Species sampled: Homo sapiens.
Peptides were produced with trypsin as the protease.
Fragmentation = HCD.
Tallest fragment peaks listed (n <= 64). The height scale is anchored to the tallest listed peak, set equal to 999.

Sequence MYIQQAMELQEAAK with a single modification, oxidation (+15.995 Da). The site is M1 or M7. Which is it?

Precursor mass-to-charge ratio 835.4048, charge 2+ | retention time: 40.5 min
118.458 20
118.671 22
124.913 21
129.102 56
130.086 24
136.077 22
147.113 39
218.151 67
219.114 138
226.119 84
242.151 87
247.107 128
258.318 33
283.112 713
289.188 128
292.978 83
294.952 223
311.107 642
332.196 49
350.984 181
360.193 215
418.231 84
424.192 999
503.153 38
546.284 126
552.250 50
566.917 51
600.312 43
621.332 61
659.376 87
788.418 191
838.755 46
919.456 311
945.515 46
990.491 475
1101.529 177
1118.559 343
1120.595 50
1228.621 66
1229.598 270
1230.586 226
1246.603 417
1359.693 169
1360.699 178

Fits M1, not M7: b2 at 311.107, b3 at 424.192 and y9 at 990.491. So it is M1: M(ox)YIQQAMELQEAAK.

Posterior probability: 99%
Annotated peaks: y1 = 147.113; y2 = 218.151; y3 = 289.188; y4 = 418.231; y5 = 546.284; y6 = 659.376; y7 = 788.418; y8 = 919.456; y9 = 990.491; y10 = 1118.559; y11 = 1246.603; y12 = 1359.693; b2 = 311.107; b3 = 424.192; b4 = 552.250; y1-H2O = 129.102; y1-NH3 = 130.086; y10-NH3 = 1101.529; y11-NH3 = 1229.598; b2-CH4SO = 247.107; b3-CH4SO = 360.193; a2 = 283.112; int IQ = 242.151; imm Y = 136.077; y12 13C = 1360.699